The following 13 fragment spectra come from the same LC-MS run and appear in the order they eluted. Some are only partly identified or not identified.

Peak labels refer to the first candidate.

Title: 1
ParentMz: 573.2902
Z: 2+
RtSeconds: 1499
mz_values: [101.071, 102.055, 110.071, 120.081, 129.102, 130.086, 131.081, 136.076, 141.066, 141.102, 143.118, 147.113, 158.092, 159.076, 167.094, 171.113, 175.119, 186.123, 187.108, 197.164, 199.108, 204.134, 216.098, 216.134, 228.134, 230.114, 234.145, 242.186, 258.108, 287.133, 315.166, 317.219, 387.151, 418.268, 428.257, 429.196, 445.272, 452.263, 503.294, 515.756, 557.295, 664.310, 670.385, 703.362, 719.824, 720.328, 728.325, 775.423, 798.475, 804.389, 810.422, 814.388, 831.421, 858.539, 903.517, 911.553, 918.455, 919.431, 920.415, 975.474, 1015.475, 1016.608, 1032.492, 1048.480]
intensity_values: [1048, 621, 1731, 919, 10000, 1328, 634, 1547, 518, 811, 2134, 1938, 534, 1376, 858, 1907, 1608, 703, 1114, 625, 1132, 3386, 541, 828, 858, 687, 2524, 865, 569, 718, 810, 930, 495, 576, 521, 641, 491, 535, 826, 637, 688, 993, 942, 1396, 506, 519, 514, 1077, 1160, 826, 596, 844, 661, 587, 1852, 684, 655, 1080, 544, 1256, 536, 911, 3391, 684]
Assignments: none
First choice: not identified

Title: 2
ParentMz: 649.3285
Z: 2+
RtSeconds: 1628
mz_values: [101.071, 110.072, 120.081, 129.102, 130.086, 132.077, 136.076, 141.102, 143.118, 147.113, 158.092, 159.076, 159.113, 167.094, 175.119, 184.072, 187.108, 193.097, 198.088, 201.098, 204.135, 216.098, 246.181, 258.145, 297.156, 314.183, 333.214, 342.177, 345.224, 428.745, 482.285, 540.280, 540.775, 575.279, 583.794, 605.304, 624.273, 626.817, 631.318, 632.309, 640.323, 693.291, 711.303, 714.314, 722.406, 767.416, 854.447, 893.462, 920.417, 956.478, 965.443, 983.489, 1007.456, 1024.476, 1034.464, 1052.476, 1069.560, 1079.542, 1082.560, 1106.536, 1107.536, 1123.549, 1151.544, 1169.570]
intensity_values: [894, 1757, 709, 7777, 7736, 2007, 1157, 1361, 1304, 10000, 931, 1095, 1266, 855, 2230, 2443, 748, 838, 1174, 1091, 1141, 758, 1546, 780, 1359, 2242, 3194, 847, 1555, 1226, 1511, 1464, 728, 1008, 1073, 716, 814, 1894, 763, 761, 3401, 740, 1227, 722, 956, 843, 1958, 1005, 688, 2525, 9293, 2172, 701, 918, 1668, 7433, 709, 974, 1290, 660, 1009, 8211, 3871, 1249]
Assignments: y1 +R 175.119; y3 +GL 345.224; y4 +H 482.285; y6 +D(+57.02)I 767.416; y7 +S 854.447; y8 +E 983.489; y9 +V 1082.560; b2 +QS 216.098; b10 1123.549; y1-NH3 158.092; b2-H2O 198.088; b3-H2O 297.156; a1 101.071; parent-H2O++ 640.323; imm(H) 110.072
First choice: QSVESD(+57.02)IHGLR
How sure: fair

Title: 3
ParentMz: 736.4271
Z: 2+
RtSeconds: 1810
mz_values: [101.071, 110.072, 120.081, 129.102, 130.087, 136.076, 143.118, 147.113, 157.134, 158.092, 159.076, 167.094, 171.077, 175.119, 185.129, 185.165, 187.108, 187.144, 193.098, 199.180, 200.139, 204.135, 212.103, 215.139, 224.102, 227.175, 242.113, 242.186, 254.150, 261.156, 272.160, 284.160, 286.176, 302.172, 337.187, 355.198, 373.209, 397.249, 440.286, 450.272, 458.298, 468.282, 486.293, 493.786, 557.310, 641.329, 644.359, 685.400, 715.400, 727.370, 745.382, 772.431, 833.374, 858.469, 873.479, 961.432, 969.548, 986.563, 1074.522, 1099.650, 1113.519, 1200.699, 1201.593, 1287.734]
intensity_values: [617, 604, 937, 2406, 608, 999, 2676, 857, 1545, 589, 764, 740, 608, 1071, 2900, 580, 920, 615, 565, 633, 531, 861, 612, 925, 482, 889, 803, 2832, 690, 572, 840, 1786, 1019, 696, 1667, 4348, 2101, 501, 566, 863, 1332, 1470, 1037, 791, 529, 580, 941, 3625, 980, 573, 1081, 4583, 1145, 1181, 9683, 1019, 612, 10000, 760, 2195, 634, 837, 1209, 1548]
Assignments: y1 +K 147.113; y5 685.400; y6 +S 772.431; y7 +T 873.479; y8 +L 986.563; y8++ 493.786; y9 +I 1099.650; y10 +T 1200.699; y11 +S 1287.734; b2 +IA 185.129; b3 +S 272.160; b4 +T 373.209; b5 +I 486.293; y1-H2O 129.102; y1-NH3 130.087; b3-H2O 254.150; b4-H2O 355.198; b5-H2O 468.282; a2 157.134; a5 458.298; internal AS 159.076; internal TI-CO 187.144; internal IL-CO 199.180; internal TI 215.139; internal IL 227.175; internal STI-H2O 284.160; internal STI 302.172
First choice: IASTILTSPD(+57.02)LRK
How sure: fair

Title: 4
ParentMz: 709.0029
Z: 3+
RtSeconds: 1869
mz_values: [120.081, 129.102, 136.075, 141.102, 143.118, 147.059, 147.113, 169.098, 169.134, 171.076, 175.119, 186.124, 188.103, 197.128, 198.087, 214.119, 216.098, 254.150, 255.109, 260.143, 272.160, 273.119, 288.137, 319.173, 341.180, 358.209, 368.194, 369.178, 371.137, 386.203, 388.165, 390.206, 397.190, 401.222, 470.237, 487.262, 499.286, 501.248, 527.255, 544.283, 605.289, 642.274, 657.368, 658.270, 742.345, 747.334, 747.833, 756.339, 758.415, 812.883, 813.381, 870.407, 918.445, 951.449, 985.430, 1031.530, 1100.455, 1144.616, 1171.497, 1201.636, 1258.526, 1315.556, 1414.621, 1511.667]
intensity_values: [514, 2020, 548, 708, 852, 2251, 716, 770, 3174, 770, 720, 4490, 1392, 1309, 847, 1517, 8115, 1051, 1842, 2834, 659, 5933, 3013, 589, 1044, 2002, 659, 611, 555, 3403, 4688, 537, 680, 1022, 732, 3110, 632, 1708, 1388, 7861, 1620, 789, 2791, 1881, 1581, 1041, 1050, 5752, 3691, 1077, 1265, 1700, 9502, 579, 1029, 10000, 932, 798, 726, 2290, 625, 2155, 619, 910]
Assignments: y1 +K 147.113; y5 605.289; y6 +H 742.345; y7 +A 813.381; y8 +G 870.407; y9 +D 985.430; y10 +D 1100.455; y11 +A 1171.497; y12 +S 1258.526; y13 +G 1315.556; y14 +V 1414.621; y15 +P 1511.667; y15++ 756.339; y16++ +L 812.883; b3 +(+43.01)-NVM 388.165; b4 +L 501.248; y1-H2O 129.102; y15-H2O++ 747.334; y15-NH3++ 747.833; b3-NH3 371.137; internal GSA-H2O 198.087; internal GSA 216.098; internal PVG 254.150; internal PVGS 341.180
First choice: (+43.01)-NVMLLPVGSADDGAHSQNEK
How sure: speculative

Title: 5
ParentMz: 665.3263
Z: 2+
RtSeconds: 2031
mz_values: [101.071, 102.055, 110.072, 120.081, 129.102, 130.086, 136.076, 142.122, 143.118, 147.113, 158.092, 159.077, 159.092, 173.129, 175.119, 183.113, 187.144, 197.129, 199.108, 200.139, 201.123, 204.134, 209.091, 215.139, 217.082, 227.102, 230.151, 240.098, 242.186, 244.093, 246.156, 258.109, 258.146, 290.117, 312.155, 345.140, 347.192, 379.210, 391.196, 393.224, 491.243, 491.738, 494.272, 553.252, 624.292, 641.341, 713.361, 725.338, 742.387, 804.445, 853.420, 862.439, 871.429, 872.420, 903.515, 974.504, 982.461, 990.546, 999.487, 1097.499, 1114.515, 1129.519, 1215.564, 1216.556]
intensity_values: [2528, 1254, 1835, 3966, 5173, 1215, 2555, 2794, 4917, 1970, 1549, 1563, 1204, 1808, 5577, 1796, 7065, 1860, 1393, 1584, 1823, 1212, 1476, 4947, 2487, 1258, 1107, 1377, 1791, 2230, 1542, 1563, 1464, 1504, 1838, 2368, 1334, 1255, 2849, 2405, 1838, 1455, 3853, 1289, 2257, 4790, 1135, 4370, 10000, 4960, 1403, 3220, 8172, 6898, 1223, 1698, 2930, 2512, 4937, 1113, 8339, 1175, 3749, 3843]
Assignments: y1 +R 175.119; y2 +A 246.156; y3 +F 393.224; y4 +T 494.272; y5 +F 641.341; y6 +T 742.387; y7 +E 871.429; y8 +Q 999.487; y9 +D 1114.515; y10 +T 1215.564; b2 +IT 215.139; y1-NH3 158.092; y7-H2O 853.420; y8-NH3 982.461; y8-H2O++ 491.243; y8-NH3++ 491.738; b2-H2O 197.129; b3-H2O 312.155; a2 187.144; internal TD 217.082; internal QE-H2O 240.098; internal DQ 244.093; internal QE 258.109; internal TDQ 345.140; imm(Q) 101.071; imm(E) 102.055; imm(F) 120.081
First choice: ITDQETFTFAR via the M+1 peak
How sure: firm
Modifications: none
Intensity explained: 54%
Bonds covered: 10 of 10
From protein: Cystathionine beta-synthase (LOC100057612, F6TKY7)

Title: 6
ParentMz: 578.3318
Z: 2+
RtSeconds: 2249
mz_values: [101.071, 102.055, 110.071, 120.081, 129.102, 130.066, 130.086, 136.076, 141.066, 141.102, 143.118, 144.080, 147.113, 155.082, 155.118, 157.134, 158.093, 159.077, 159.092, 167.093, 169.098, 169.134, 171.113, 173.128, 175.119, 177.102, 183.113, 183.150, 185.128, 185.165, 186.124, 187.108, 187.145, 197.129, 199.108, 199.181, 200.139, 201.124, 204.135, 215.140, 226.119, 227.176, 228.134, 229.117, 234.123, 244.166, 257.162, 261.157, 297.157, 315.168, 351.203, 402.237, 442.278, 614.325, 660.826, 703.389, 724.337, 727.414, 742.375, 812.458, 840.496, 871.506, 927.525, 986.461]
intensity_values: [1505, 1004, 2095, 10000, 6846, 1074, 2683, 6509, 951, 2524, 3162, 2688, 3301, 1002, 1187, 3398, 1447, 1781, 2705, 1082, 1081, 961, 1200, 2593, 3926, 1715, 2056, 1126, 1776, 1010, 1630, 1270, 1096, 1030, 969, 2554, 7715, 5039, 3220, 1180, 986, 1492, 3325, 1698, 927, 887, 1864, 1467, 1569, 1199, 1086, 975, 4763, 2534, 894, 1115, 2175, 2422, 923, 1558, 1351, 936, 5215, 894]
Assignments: y1 +R 175.119; y4 +GPL 442.278; y6 +GD 614.325; y7 +L 727.414; y8 +L 840.496; y9 +S 927.525; b2 +NI 228.134; b3 +S 315.168; y1-NH3 158.093; b3-H2O 297.157; a2 200.139
First choice: NISLLGDGPLR via the M+1 peak
How sure: firm
Modifications: none
Intensity explained: 25%
Bonds covered: 6 of 10
From protein: Proline-, glutamic acid- and leucine-rich protein 1 (PELP1, A0A5F5PZG7)

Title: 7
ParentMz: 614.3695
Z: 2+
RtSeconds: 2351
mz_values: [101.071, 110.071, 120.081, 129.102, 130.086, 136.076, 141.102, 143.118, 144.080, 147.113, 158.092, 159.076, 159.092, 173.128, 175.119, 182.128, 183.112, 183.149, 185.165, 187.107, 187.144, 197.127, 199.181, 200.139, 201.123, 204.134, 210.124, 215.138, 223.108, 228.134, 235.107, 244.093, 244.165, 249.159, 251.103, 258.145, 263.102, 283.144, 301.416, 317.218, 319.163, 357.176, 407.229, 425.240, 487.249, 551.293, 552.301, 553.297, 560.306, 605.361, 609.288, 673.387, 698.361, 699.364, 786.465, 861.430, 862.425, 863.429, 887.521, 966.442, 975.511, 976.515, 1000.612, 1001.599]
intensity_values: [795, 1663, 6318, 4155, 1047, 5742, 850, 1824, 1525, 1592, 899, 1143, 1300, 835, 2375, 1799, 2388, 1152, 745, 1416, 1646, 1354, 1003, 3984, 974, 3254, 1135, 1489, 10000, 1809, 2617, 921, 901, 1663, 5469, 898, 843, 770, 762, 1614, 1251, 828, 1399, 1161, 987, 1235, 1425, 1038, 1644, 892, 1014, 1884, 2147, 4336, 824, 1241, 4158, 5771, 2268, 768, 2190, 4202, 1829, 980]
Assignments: y1 +K 147.113; y4 +NE(+57.02)L 560.306; y5 +L 673.387; y6 +L 786.465; y7 +T 887.521; y8 +I 1000.612; b2 +QV 228.134; y1-H2O 129.102; y1-NH3 130.086; b2-H2O 210.124; b4-NH3 425.240; a1 101.071; a2 200.139; parent-H2O++ 605.361
First choice: QVITLLNE(+57.02)LK
How sure: speculative

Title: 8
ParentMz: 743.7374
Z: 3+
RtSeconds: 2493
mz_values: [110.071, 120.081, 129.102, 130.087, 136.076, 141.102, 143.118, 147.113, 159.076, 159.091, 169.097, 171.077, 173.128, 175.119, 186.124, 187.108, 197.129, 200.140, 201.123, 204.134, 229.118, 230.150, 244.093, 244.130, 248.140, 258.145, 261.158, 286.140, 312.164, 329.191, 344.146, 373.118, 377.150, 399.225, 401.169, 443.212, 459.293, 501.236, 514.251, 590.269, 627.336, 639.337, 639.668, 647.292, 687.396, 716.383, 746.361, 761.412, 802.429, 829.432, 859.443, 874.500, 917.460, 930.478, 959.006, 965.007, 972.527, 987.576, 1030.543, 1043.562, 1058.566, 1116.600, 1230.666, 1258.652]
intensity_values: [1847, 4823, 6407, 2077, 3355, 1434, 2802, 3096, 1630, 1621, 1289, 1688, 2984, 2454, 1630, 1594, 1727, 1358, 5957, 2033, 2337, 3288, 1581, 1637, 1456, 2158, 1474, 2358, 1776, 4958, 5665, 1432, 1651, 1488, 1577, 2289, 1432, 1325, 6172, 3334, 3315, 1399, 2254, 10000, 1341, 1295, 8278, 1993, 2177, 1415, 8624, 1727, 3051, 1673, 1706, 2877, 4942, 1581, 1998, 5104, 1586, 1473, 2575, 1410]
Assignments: y1 +K 147.113; y4 +QAL 459.293; y4++ 230.150; y6 +LD 687.396; y7 +D 802.429; y8 +D 917.460; y9 +L 1030.543; y11 +DL 1258.652; y17++ 965.007; b2 +LS 201.123; y1-H2O 129.102; y1-NH3 130.087; a2 173.128
First choice: LSVGLEDKKDLLDDLDQALK via the M+1 peak
How sure: good
Modifications: none
Intensity explained: 22%
Bonds covered: 9 of 19

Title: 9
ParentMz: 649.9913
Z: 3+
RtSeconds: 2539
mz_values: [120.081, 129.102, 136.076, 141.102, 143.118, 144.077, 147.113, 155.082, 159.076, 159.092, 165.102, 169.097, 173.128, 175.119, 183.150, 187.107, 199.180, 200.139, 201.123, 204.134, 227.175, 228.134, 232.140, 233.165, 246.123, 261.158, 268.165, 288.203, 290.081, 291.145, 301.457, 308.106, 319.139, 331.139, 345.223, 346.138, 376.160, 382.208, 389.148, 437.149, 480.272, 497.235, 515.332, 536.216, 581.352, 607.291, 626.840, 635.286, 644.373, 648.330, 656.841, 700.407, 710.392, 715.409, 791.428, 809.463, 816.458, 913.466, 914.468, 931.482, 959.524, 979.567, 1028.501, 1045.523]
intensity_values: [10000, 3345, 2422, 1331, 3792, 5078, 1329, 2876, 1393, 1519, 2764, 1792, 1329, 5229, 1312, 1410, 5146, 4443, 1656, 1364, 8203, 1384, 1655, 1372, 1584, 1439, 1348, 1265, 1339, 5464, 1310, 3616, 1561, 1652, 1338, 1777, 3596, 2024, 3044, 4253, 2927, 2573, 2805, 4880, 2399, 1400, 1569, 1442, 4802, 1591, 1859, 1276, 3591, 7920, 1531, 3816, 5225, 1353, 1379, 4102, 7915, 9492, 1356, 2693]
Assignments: y1 +R 175.119; y2 +L 288.203; y4 +NL 515.332; y5 +E 644.373; y6 +A 715.409; y7 +T 816.458; y8 +D 931.482; y9 +N 1045.523; y12++ +PGL 656.841; b2 +FC(+57.02) 308.106; b3 +E 437.149; b4 +V 536.216; b5 +V 635.286; y8-H2O 913.466; y9-NH3 1028.501; y12-NH3++ 648.330; a5 607.291; internal PGL 268.165; internal PGLN 382.208; internal C(+57.02)EV 389.148; internal PGLND 497.235; imm(F) 120.081; y8-H2O isotope 914.468
First choice: FC(+57.02)EVVPGLNDTAENLLR via the M+1 peak
How sure: firm
Modifications: carbamidomethylation on C2
Intensity explained: 40%
Bonds covered: 12 of 16
From protein: Inositol-3-phosphate synthase 1 (ISYNA1, H9H004)

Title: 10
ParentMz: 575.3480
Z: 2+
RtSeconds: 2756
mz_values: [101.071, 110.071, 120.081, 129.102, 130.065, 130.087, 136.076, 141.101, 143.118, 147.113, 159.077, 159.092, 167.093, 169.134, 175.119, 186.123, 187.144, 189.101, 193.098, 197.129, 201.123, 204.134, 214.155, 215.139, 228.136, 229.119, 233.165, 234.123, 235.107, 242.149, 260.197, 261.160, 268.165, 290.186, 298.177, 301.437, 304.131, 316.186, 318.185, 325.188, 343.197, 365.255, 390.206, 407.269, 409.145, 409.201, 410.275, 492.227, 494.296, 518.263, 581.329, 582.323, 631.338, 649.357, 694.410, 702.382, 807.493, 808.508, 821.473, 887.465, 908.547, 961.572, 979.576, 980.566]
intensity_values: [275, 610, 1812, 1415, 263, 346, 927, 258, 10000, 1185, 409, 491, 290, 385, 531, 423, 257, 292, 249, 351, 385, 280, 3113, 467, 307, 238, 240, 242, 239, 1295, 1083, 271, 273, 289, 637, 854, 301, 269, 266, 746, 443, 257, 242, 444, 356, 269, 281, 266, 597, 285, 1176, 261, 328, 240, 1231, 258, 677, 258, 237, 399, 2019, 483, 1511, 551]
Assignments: y1 +K 147.113; y2 +L 260.197; y3 +F 407.269; y4 +S 494.296; y5 +S 581.329; y6 +I 694.410; y7 +L 807.493; y8 +T 908.547; y9 +A 979.576; b2 +(+57.02)-IA 242.149; b3 +T 343.197; y1-H2O 129.102; y1-NH3 130.087; y9-H2O 961.572; b3-H2O 325.188; a1 143.118; a2 214.155; internal TL-CO 187.144; internal TL-H2O 197.129; internal IS 201.123; internal TL 215.139; internal FL-CO 233.165; internal SF 235.107; internal FL 261.160; imm(F) 120.081
First choice: (+57.02)-IATLISSFLK
How sure: fair

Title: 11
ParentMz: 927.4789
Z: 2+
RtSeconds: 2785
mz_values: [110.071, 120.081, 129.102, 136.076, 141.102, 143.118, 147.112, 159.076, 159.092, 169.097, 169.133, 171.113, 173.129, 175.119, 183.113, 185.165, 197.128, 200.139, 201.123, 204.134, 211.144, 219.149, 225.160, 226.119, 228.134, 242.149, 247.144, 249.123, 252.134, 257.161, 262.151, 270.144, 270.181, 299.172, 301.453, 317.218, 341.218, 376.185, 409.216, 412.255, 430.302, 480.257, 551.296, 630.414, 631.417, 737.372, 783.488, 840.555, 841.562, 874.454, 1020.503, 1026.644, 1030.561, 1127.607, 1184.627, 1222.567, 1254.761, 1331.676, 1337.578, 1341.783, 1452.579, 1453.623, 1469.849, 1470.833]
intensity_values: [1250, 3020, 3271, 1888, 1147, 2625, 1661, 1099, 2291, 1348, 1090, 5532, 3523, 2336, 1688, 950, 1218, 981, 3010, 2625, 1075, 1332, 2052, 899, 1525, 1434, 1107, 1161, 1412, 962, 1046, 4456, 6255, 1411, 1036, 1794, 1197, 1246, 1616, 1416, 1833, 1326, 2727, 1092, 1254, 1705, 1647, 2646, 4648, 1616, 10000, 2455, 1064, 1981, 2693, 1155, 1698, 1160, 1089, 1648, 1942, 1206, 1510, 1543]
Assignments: y1 +R 175.119; y8 874.454; y10 +GV 1030.561; y11 +P 1127.607; y12 +G 1184.627; y13 +F 1331.676; b2 +FV 247.144; b3 +E 376.185; a2 219.149; imm(F) 120.081
First choice: FVEFFGPGVAQ(+0.98)LSIADR
How sure: fair

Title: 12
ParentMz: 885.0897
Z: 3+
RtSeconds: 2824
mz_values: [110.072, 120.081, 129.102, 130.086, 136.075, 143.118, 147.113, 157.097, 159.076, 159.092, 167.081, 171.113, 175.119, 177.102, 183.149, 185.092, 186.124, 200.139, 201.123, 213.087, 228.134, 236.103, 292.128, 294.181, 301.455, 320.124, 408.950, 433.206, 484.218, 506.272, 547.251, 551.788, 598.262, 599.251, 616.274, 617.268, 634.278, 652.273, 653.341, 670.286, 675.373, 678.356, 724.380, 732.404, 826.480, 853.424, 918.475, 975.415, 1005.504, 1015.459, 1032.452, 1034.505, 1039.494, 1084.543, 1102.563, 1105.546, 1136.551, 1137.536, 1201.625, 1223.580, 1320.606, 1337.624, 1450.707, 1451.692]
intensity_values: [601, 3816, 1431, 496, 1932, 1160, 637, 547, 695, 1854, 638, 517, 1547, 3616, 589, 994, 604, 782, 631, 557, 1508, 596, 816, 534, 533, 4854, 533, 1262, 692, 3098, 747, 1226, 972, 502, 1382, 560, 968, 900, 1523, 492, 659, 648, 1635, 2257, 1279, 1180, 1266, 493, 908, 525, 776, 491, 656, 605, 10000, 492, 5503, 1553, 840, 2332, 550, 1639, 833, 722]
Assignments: y1 +R 175.119; y7 675.373; y8 +G 732.404; y9 +W 918.475; y10 +S 1005.504; y11 +P 1102.563; y11++ 551.788; y12 +V 1201.625; b5 616.274; b8 +PDF 975.415; b9 +G 1032.452; y11-H2O 1084.543; b2-NH3 213.087; b5-H2O 598.262; b5-NH3 599.251; internal DFG 320.124; internal EWAP 484.218; imm(F) 120.081; imm(W) 159.092
First choice: QTEWAPDFGPSSFVPSWGATVTGAR via the M+2 peak
How sure: good
Modifications: none
Intensity explained: 41%
Bonds covered: 10 of 24
From protein: Formimidoyltransferase-cyclodeaminase (FTCD, A0A9L0R6P5)

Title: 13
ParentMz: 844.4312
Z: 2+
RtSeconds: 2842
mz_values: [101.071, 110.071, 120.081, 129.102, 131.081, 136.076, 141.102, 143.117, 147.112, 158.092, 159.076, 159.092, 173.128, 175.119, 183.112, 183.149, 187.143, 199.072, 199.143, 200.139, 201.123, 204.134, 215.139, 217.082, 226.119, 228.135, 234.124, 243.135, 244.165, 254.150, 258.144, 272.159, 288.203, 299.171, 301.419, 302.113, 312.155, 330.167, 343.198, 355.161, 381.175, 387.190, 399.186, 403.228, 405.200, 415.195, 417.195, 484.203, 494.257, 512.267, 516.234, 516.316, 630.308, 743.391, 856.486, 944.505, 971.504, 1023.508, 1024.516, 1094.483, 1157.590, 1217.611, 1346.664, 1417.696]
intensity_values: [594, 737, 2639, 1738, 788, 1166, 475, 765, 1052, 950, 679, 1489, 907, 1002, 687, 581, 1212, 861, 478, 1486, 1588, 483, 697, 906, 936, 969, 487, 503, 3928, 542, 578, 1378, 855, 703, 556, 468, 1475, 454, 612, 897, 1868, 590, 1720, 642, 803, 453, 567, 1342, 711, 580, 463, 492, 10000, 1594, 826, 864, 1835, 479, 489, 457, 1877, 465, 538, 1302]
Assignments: y1 +K 147.112; y3 +EE 405.200; y5 +PQ 630.308; y6 +L 743.391; y7 +L 856.486; y8 +D 971.504; y9 +W 1157.590; b2 +ES 217.082; b3 +I 330.167; b4 +S 417.195; y1-H2O 129.102; y2-H2O 258.144; y3-H2O 387.190; y4-NH3 516.234; b2-H2O 199.072; b3-H2O 312.155; b4-H2O 399.186; b5-H2O 512.267; internal PQE 355.161; internal LWD 415.195; internal PQEE 484.203; imm(Q) 101.071; imm(W) 159.092
First choice: ESISLWDLLPQEEK via the M+1 peak
How sure: firm
Modifications: none
Intensity explained: 47%
Bonds covered: 10 of 13
From protein: Carbonic anhydrase 4 (CA4, A0A3Q2I8M1)

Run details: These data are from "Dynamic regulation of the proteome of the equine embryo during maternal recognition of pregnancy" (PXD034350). Source species: Equus caballus. Embryo samples concentrated on 10K Amicon filters, short SDS-PAGE, in-gel reduction, alkylation, LysC and trypsin digestion; nano-LC on a 50 cm C18 EasySpray column coupled to a Q Exactive HF-X, data-dependent acquisition, MaxQuant analysis. Sample details: material: embryo (conceptus). Proteins were proteolysed with trypsin. Ion dissociation was performed by HCD.